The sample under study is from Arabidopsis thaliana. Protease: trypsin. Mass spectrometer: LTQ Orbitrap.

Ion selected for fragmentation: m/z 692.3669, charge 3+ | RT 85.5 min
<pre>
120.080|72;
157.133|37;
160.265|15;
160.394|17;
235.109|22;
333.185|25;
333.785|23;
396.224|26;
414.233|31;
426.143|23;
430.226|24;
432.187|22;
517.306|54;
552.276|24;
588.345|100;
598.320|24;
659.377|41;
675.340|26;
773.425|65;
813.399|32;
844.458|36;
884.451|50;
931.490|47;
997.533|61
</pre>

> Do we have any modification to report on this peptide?
Modifications to report: none.

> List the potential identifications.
{"ALAGQKDEALFSANAAALASR": 0.99}

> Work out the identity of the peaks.
120.080 Imm-F, 157.133 a2, 333.185 y3, 517.306 y5, 588.345 y6, 659.377 y7, 773.425 y8, 813.399 b8, 844.458 y9, 884.451 b9, 931.490 y10, 997.533 b10

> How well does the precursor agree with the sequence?
That is an error of -0.9 ppm, since the calculated m/z is 692.3675.

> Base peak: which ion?
m/z 588.345 is identified as y6, representing the last 6 residues (AALASR), charge 1+.

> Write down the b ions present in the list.
b8, b9 and b10.

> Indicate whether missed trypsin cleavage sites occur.
The chain stayed uncut after K6, which makes 1.